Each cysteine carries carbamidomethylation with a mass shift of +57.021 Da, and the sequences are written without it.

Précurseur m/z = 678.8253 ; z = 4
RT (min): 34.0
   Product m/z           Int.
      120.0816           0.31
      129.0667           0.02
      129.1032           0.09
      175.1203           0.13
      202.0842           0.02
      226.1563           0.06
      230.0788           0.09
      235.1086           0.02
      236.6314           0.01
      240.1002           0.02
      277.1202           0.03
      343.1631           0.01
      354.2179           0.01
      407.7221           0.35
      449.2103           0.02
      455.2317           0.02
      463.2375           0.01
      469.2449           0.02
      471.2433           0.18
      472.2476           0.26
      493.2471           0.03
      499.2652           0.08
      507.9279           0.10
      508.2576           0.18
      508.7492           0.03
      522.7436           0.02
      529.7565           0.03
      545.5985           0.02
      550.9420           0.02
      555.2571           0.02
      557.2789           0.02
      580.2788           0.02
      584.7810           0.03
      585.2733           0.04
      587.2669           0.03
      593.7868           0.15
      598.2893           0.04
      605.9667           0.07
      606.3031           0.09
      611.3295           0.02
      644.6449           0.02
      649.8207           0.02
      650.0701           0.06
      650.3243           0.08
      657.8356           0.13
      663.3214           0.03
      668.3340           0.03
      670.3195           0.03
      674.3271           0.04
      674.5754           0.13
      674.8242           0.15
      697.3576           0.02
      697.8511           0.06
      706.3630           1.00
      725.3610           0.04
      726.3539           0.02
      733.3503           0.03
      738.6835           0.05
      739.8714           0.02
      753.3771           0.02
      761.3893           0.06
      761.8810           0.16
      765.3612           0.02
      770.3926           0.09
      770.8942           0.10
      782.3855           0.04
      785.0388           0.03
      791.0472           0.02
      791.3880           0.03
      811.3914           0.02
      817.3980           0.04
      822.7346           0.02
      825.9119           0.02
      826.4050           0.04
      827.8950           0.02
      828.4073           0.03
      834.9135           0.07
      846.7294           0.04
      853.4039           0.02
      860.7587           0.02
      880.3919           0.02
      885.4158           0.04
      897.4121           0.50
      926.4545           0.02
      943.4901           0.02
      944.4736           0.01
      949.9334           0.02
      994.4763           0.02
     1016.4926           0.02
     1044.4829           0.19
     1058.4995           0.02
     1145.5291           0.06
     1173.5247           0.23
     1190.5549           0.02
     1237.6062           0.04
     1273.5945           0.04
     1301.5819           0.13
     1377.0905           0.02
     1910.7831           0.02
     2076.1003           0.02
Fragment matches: y1+ = 175.1203, y4++ = 236.6314, y6++ = 407.7221, y7+ = 943.4901, y8+ = 1058.4995, y8++ = 529.7565, y9++ = 593.7868, y10++ = 657.8356, y11++ = 706.3630, y11+++ = 471.2433, y12++ = 770.3926, y13++ = 834.9135, y14+++ = 605.9667, y16++ = 994.4763, y16+++ = 663.3214, y18+++ = 738.6835, y20+++ = 828.4073, y21++++ = 650.0701, b2+ = 230.0788, b3+ = 343.1631, b4+ = 499.2652, b6+ = 725.3610, b7+ = 782.3855, b8+ = 897.4121, b8++ = 449.2103, b9+ = 1044.4829, b9++ = 522.7436, b10+ = 1173.5247, b10++ = 587.2669, b11+ = 1301.5819, b14++ = 827.8950, b15++ = 885.4158, b16++ = 949.9334, b21+++ = 846.7294, y4-NH3+ = 455.2317, y5-NH3+ = 611.3295, y7-NH3+ = 926.4545, y7-H2O++ = 463.2375, y9-H2O++ = 584.7810, y9-NH3++ = 585.2733, y11-H2O++ = 697.3576, y11-NH3++ = 697.8511, y12-H2O++ = 761.3893, y12-NH3++ = 761.8810, y13-H2O++ = 825.9119, y13-NH3++ = 826.4050, b7-NH3+ = 765.3612, b8-NH3+ = 880.3919, a2+ = 202.0842, a9+ = 1016.4926, a10+ = 1145.5291, a11+ = 1273.5945, p-H2O++++ = 674.3271, p-NH3++++ = 674.5754, internal-PK = 226.1563, internal-FE = 277.1202, internal-QPK = 354.2179, internal-PKQD = 469.2449, internal-PKQDE = 598.2893, F immonium = 120.0816, y14+++ isotope = 606.3031, y21++++ isotope = 650.3243, p-NH3++++ isotope = 674.8242, y12++ isotope = 770.8942
Hits: {"DNLRPEGDFEQPKQDEWRPAER": 0.99}
Mods: none; Chemical formula: C116H174N36O40; Monoisotopic mass: 2711.2688 Da; Bonds covered: 17 of 21; Source protein: Titin isoform X1 (LOC113495447, A0A7E5VNR1); Species: Trichoplusia ni; Precursor neutral mass: 2711.272 Da; Residues the ladder does not order: P5-E6, W17-R18, P19-E21

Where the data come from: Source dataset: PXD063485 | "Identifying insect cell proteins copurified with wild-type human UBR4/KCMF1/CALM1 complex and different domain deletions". The sample was prepared from Trichoplusia ni. Conditions of this sample: strain: High Five cells; material: purified recombinant human UBR4/KCMF1/CALM1 complex with copurified insect proteins; extract: HisTrap affinity and size-exclusion purification. Proteolysis: trypsin. Instrument and fragmentation method: Orbitrap Exploris 480, HCD.